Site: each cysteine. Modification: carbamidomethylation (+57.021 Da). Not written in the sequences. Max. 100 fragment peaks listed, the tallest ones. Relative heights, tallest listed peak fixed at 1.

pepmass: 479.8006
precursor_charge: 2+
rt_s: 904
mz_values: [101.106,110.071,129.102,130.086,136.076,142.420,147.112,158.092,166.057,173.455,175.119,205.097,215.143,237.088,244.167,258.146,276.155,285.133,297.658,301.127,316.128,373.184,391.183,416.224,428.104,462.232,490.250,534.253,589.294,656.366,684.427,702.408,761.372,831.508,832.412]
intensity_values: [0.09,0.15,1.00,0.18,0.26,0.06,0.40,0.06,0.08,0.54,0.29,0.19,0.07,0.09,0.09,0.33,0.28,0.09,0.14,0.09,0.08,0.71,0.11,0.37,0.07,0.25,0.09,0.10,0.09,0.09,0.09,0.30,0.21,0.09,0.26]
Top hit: KKLVVDEK [99%]
Theoretical neutral mass: 957.5859 Da; Intensity explained: 38%; Species: Fusobacterium nucleatum
Fragment assignments: 147.112 y1; 276.155 y2; 391.183 y3; 490.250 y4; 702.408 y6; 129.102 y1-H2O; 130.086 y1-NH3; 258.146 y2-H2O; 101.106 a1

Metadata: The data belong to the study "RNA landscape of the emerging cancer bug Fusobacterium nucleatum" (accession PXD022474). The material is from Fusobacterium nucleatum subsp. nucleatum ATCC 23726. Sample conditions: strain: ATCC 23726. The proteins were cleaved with trypsin. Setup: Orbitrap Fusion, HCD.